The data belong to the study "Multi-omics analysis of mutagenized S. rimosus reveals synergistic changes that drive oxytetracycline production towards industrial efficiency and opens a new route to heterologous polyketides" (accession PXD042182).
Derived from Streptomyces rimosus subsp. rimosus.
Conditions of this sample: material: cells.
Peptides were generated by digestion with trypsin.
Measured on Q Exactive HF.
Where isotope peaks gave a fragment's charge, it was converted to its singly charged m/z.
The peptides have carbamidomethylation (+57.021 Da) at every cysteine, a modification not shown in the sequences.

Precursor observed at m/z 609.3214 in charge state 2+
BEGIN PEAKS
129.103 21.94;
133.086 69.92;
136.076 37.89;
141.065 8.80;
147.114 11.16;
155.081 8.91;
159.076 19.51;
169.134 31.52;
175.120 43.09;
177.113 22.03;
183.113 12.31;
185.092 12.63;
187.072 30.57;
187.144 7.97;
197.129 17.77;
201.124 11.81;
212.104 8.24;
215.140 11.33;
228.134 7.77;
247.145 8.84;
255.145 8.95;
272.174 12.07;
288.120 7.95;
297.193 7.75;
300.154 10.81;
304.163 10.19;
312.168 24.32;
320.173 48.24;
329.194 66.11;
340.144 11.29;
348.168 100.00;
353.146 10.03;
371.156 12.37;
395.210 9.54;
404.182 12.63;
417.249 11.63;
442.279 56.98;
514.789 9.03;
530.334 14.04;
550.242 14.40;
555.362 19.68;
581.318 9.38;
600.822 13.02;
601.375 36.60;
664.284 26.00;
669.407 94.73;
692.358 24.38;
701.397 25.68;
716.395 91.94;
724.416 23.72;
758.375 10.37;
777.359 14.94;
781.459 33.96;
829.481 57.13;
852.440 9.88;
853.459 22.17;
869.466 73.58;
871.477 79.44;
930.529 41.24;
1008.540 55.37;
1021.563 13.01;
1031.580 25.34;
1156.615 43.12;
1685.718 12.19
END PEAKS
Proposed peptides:
1) GETTLDALLER (99%)
Mods: none; Formula: C51H88N14O20; Calculated mass: 1216.6299 Da; Precursor mass error: -1.4 ppm; Cleavages seen: 9 of 10; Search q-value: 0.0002; Protein match: histidine kinase (kdpD2, A0ABY3YWL3); Position in protein: 506-516; Precursor neutral mass: 1216.628 Da; Residues whose order the peaks leave open: G1-E2
Ions assigned: a2 159.076, y1 175.120, b2 187.072, b3 288.120, y2 304.163, b4-H2O 371.156, y3 417.249, y4 530.334, y5 601.375, y6 716.395, y7 829.481, y8 930.529, y9 1031.580